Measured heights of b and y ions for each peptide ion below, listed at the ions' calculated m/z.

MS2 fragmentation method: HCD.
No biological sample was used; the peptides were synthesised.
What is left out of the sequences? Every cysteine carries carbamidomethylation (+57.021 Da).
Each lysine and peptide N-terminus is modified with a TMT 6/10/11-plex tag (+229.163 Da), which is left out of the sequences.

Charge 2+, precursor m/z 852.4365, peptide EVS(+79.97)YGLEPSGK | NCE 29
m/z = 359.2128, height = 40, assignment = b1 / m/z = 376.2757, height = 28, assignment = y1 / m/z = 433.2972, height = 13, assignment = y2 / m/z = 458.2812, height = 54, assignment = b2
m/z = 520.3292, height = 5, assignment = y3 / m/z = 617.3820, height = 100, assignment = y4 / m/z = 746.4246, height = 17, assignment = y5 / m/z = 845.3644, height = 4, assignment = b5
m/z = 859.5087, height = 8, assignment = y6 / m/z = 916.5301, height = 18, assignment = y7 / m/z = 958.4484, height = 4, assignment = b6 / m/z = 1079.5934, height = 13, assignment = y8
m/z = 1087.4910, height = 10, assignment = b7

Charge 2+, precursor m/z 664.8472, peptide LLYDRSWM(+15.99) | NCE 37
m/z = 166.0532, height = 38, assignment = y1 / m/z = 343.2543, height = 100, assignment = b1 / m/z = 352.1326, height = 13, assignment = y2 / m/z = 445.7685, height = 78, assignment = b5++
m/z = 456.3383, height = 62, assignment = b2 / m/z = 489.2845, height = 46, assignment = b6++ / m/z = 582.3242, height = 38, assignment = b7++ / m/z = 595.2657, height = 15, assignment = y4
m/z = 619.4017, height = 38, assignment = b3 / m/z = 734.4286, height = 94, assignment = b4 / m/z = 873.3560, height = 5, assignment = y6 / m/z = 986.4400, height = 15, assignment = y7

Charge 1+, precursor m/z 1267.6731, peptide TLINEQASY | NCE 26
m/z = 331.2179, height = 14, assignment = b1 / m/z = 444.3019, height = 36, assignment = b2 / m/z = 468.2089, height = 1, assignment = y4 / m/z = 557.3860, height = 68, assignment = b3
m/z = 671.4290, height = 37, assignment = b4 / m/z = 711.2944, height = 1, assignment = y6 / m/z = 800.4716, height = 74, assignment = b5 / m/z = 824.3785, height = 2, assignment = y7
m/z = 928.5301, height = 95, assignment = b6 / m/z = 937.4625, height = 3, assignment = y8 / m/z = 999.5672, height = 100, assignment = b7 / m/z = 1086.5992, height = 65, assignment = b8

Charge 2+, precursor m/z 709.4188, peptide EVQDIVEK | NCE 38
m/z = 359.2128, height = 100, assignment = b1 / m/z = 376.2757, height = 64, assignment = y1 / m/z = 458.2812, height = 34, assignment = b2 / m/z = 505.3183, height = 33, assignment = y2
m/z = 586.3398, height = 15, assignment = b3 / m/z = 604.3867, height = 25, assignment = y3 / m/z = 701.3668, height = 71, assignment = b4 / m/z = 717.4708, height = 29, assignment = y4
m/z = 814.4508, height = 23, assignment = b5 / m/z = 832.4977, height = 12, assignment = y5 / m/z = 913.5192, height = 14, assignment = b6 / m/z = 960.5563, height = 10, assignment = y6
m/z = 1042.5618, height = 7, assignment = b7 / m/z = 1059.6248, height = 6, assignment = y7

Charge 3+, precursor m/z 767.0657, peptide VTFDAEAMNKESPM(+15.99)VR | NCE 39
m/z = 175.1190, height = 73, assignment = y1 / m/z = 274.1874, height = 21, assignment = y2 / m/z = 329.2386, height = 87, assignment = b1 / m/z = 430.2863, height = 36, assignment = b2
m/z = 518.2755, height = 4, assignment = y4 / m/z = 577.3547, height = 14, assignment = b3 / m/z = 605.3076, height = 9, assignment = y5 / m/z = 668.8494, height = 2, assignment = y9++
m/z = 692.3817, height = 100, assignment = b4 / m/z = 704.3679, height = 7, assignment = y10++ / m/z = 734.3502, height = 4, assignment = y6 / m/z = 763.4188, height = 32, assignment = b5
m/z = 783.4235, height = 19, assignment = b10++ / m/z = 847.9448, height = 30, assignment = b11++ / m/z = 891.4608, height = 28, assignment = b12++ / m/z = 892.4614, height = 39, assignment = b6
m/z = 963.4985, height = 26, assignment = b7 / m/z = 985.9793, height = 4, assignment = y15++ / m/z = 1063.0392, height = 2, assignment = b15++ / m/z = 1094.5389, height = 5, assignment = b8
m/z = 1208.5819, height = 4, assignment = b9

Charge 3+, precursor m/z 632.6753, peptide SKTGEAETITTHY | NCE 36
m/z = 319.1401, height = 44, assignment = y2 / m/z = 420.1878, height = 8, assignment = y3 / m/z = 481.2896, height = 14, assignment = b5++ / m/z = 516.8081, height = 9, assignment = b6++
m/z = 521.2354, height = 6, assignment = y4 / m/z = 581.3294, height = 49, assignment = b7++ / m/z = 631.8533, height = 100, assignment = b8++ / m/z = 688.3953, height = 43, assignment = b9++
m/z = 738.9191, height = 31, assignment = b10++ / m/z = 789.4430, height = 11, assignment = b11++

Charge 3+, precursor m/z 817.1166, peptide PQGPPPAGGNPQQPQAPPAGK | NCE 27
m/z = 301.1972, height = 5, assignment = y4++ / m/z = 349.7236, height = 55, assignment = y5++ / m/z = 376.2757, height = 3, assignment = y1 / m/z = 385.2421, height = 4, assignment = y6++
m/z = 433.2972, height = 6, assignment = y2 / m/z = 455.2816, height = 6, assignment = b2 / m/z = 497.7978, height = 40, assignment = y8++ / m/z = 504.3343, height = 3, assignment = y3
m/z = 512.3030, height = 6, assignment = b3 / m/z = 561.8271, height = 5, assignment = y9++ / m/z = 601.3871, height = 11, assignment = y4 / m/z = 609.3558, height = 4, assignment = b4
m/z = 674.3828, height = 20, assignment = y11++ / m/z = 698.4398, height = 100, assignment = y5 / m/z = 706.4086, height = 2, assignment = b5 / m/z = 769.4769, height = 14, assignment = y6
m/z = 874.4984, height = 11, assignment = b7 / m/z = 897.5355, height = 4, assignment = y7 / m/z = 931.5199, height = 6, assignment = b8 / m/z = 988.5413, height = 7, assignment = b9
m/z = 994.5883, height = 80, assignment = y8 / m/z = 1102.5842, height = 67, assignment = b10 / m/z = 1122.6469, height = 3, assignment = y9 / m/z = 1327.6956, height = 5, assignment = b12
m/z = 1455.7542, height = 17, assignment = b13

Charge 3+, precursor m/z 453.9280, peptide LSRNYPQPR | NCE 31
m/z = 175.1190, height = 30, assignment = y1 / m/z = 249.1452, height = 19, assignment = y4++ / m/z = 272.1717, height = 39, assignment = y2 / m/z = 293.6974, height = 28, assignment = b3++
m/z = 330.6768, height = 2, assignment = y5++ / m/z = 343.2543, height = 10, assignment = b1 / m/z = 350.7188, height = 24, assignment = b4++ / m/z = 400.2303, height = 11, assignment = y3
m/z = 430.2863, height = 7, assignment = b2 / m/z = 432.2505, height = 43, assignment = b5++ / m/z = 465.7488, height = 3, assignment = y7++ / m/z = 480.7769, height = 10, assignment = b6++
m/z = 497.2831, height = 100, assignment = y4 / m/z = 509.2649, height = 8, assignment = y8++ / m/z = 544.8062, height = 79, assignment = b7++ / m/z = 593.3325, height = 17, assignment = b8++
m/z = 660.3464, height = 18, assignment = y5 / m/z = 774.3893, height = 18, assignment = y6 / m/z = 863.4937, height = 2, assignment = b5 / m/z = 1088.6050, height = 2, assignment = b7

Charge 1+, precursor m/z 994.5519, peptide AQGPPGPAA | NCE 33
m/z = 258.1448, height = 15, assignment = y3 / m/z = 301.2073, height = 24, assignment = b1 / m/z = 412.2191, height = 18, assignment = y5 / m/z = 429.2659, height = 36, assignment = b2
m/z = 486.2874, height = 63, assignment = b3 / m/z = 509.2718, height = 100, assignment = y6 / m/z = 566.2933, height = 21, assignment = y7 / m/z = 583.3401, height = 25, assignment = b4
m/z = 737.4144, height = 37, assignment = b6 / m/z = 905.5042, height = 20, assignment = b8

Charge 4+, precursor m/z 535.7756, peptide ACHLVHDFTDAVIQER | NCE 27
m/z = 175.1190, height = 4, assignment = y1 / m/z = 216.6137, height = 1, assignment = y3++ / m/z = 273.1557, height = 12, assignment = y4++ / m/z = 299.6521, height = 2, assignment = b3++
m/z = 304.1616, height = 7, assignment = y2 / m/z = 322.6899, height = 3, assignment = y5++ / m/z = 354.8499, height = 2, assignment = b7+++ / m/z = 356.1941, height = 2, assignment = b4++
m/z = 403.8727, height = 3, assignment = b8+++ / m/z = 432.2201, height = 44, assignment = y3 / m/z = 437.5553, height = 2, assignment = b9+++ / m/z = 474.2578, height = 5, assignment = b6++
m/z = 475.8976, height = 36, assignment = b10+++ / m/z = 499.5766, height = 12, assignment = b11+++ / m/z = 531.7712, height = 16, assignment = b7++ / m/z = 545.3042, height = 80, assignment = y4
m/z = 598.2969, height = 1, assignment = b3 / m/z = 605.3055, height = 9, assignment = b8++ / m/z = 644.3726, height = 18, assignment = y5 / m/z = 655.8293, height = 5, assignment = b9++
m/z = 711.3809, height = 2, assignment = b4 / m/z = 713.3428, height = 59, assignment = b10++ / m/z = 715.4097, height = 7, assignment = y6 / m/z = 748.8613, height = 100, assignment = b11++
m/z = 798.3955, height = 27, assignment = b12++ / m/z = 810.4493, height = 5, assignment = b5 / m/z = 830.4366, height = 7, assignment = y7 / m/z = 931.4843, height = 2, assignment = y8